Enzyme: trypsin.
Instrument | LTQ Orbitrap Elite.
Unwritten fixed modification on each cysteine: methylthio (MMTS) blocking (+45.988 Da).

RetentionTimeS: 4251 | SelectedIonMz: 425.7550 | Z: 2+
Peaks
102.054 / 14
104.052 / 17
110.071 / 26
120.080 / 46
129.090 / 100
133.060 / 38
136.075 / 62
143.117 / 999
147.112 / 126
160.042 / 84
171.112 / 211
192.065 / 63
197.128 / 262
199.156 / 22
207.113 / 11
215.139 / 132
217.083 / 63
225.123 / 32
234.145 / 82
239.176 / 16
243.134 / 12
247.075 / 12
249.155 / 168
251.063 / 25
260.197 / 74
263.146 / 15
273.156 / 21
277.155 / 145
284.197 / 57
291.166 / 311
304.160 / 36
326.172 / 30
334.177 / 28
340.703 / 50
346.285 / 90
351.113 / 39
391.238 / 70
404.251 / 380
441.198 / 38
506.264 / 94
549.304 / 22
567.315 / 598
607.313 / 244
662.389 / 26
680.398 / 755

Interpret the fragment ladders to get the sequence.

With a charge of 2+, the precursor at m/z 425.7550 amounts to 849.495 Da as a neutral molecule.

For the y series, read from the C-terminus and start from water plus a proton (19.018):
y1 147.112: +128.094 = K
y2 234.145: +87.033 = S
y3 291.166: +57.021 = G
y4 404.251: +113.085 = L/I
y5 567.315: +163.064 = Y
y6 680.398: +113.083 = L/I
Whole peptide (MH+) minus the last y ion: 170.10 = tentatively A + V, or G + L/I, order unknown

Reading the b ions from the N-terminus, with a proton (1.007) as the start:
b2 171.112: +170.105 = tentatively A + V, or G + L/I, order unknown
b3 284.197: +113.085 = L/I

So far the sequence reads [gap 170.105]LYLGSK, with masses in place of the unread parts. L is written for L/I.

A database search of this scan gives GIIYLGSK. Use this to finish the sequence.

Gap 170.105 -> GI (170.106)
Its calculated mass is 849.496 Da, and the precursor gives 849.495.

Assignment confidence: 0.99
Assigned peaks: immonium Y at 136.075, a2 at 143.117, y1 at 147.112, b2 at 171.112, y2 at 234.145, y3-H2O at 273.156, int IY at 277.155, b3 at 284.197, y3 at 291.166, int YLG at 334.177, y6++ at 340.703, y4 at 404.251, y5-H2O at 549.304, y5 at 567.315, y6-H2O at 662.389, y6 at 680.398